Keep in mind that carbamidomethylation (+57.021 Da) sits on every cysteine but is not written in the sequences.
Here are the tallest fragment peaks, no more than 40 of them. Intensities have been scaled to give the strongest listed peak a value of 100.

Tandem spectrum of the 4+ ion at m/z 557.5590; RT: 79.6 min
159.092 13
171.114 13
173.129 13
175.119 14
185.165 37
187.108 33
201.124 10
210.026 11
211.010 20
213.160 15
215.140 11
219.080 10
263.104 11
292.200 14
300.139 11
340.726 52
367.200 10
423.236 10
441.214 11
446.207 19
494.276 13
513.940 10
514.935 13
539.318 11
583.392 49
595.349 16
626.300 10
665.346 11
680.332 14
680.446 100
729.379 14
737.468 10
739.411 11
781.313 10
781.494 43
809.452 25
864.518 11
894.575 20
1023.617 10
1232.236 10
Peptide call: MSVQPTVSLGGFEITPPVVLR (90%)
Chemical formula: C101H167N25O29S
Calculated mass: 2226.2082 Da
Matched intensity: 65%
Bonds covered: 8 of 20
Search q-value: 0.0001
Observed mass: 2226.207 Da
Stretches of unproven order: M1-S2, V3-Q4, P5-F12, P17-L20
Annotated peaks: 175.119 (y1+) | 583.392 (y5+) | 292.200 (y5++) | 680.446 (y6+) | 340.726 (y6++) | 781.494 (y7+) | 894.575 (y8+) | 1023.617 (y9+) | 219.080 (b2+) | 446.207 (b4+) | 300.139 (b3-H2O+) | 626.300 (b6-H2O+) | 171.114 (internal-LG) | 173.129 (internal-TV-CO) | 185.165 (internal-VL-CO) | 187.108 (internal-SV) | 201.124 (internal-TV) | 213.160 (internal-VL) | 215.140 (internal-IT)

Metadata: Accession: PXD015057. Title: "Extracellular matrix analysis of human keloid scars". The sample was obtained from Homo sapiens. Sample details: material: dermis (de-epithelialized skin); extract: 0.5 M sodium chloride (loosely bound ECM fraction). Digestion enzyme: trypsin. Mass spectrometer: Q Exactive.